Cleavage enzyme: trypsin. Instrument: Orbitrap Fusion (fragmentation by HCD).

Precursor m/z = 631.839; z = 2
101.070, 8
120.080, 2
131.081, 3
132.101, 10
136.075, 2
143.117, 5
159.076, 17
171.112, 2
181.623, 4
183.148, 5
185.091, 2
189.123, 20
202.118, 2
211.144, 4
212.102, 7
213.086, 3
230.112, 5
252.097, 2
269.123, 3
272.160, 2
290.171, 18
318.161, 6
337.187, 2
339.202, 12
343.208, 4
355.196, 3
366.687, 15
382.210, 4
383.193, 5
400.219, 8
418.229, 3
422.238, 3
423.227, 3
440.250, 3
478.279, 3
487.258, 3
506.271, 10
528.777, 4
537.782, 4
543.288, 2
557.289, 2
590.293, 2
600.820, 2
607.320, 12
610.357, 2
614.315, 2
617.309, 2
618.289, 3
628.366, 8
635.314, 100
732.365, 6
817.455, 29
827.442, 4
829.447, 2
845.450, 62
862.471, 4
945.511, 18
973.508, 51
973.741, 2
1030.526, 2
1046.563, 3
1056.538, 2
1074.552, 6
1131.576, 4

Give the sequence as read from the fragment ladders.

The neutral mass of the precursor (m/z 631.839, 2+) is 1261.663 Da.

The y series goes from the C-terminus, and its starting value is water plus a proton (19.018):
y1 132.101: +113.083 = L/I
y2 189.123: +57.022 = G
y3 290.171: +101.048 = T
y4 418.229: +128.058 = Q
y6 628.366: +210.137 = a mass that would fit L/I + P
Last y ion to MH+: 634.30 = an open gap

b series, reading in from the N-terminus, initial value a proton (1.007):
b(n) 343.208: +342.201 = an open gap
b(n) 506.271: +163.063 = Y
b(n) 635.314: +129.043 = E
b(n) 732.365: +97.051 = P
b(n) 845.450: +113.085 = L/I
b(n) 973.508: +128.058 = Q
b(n) 1074.552: +101.044 = T
b(n) 1131.576: +57.024 = G
Going from the last b ion to the whole peptide (MH+ minus water): 113.08 = L/I

The steps fix [gap 342.201]YEPLQTGL, where a mass stands for residues that they leave open. L stands for leucine or isoleucine, which have the same mass.

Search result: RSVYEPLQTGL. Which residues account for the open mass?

RSV weighs 342.202, for the gap of 342.201.
Its calculated mass is 1261.667 Da, and the precursor gives 1261.663.

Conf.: 99%
Assigned peaks: [(101.070, "imm Q"), (131.081, "int TG-CO"), (132.101, "y(1)"), (136.075, "imm Y"), (159.076, "int TG"), (171.112, "y(2)-H2O"), (183.148, "int PL-CO"), (189.123, "y(2)"), (202.118, "int QT-CO"), (211.144, "int PL"), (212.102, "int QT-H2O"), (230.112, "int QT"), (272.160, "y(3)-H2O"), (290.171, "y(3)"), (318.161, "b(5)++"), (339.202, "int PLQ"), (343.208, "b(3)"), (366.687, "b(6)++"), (400.219, "y(4)-H2O"), (418.229, "y(4)"), (423.227, "b(7)++"), (440.250, "int PLQT"), (478.279, "a(4)"), (487.258, "b(8)++"), (506.271, "b(4)"), (528.777, "b(9)-H2O++"), (537.782, "b(9)++"), (557.289, "b(10)-H2O++"), (607.320, "a(5)"), (610.357, "y(6)-H2O"), (617.309, "b(5)-H2O"), (618.289, "b(5)-NH3"), (628.366, "y(6)"), (635.314, "b(5)"), (732.365, "b(6)"), (817.455, "a(7)"), (827.442, "b(7)-H2O"), (845.450, "b(7)"), (945.511, "a(8)"), (973.508, "b(8)"), (1046.563, "a(9)"), (1056.538, "b(9)-H2O"), (1074.552, "b(9)"), (1131.576, "b(10)")]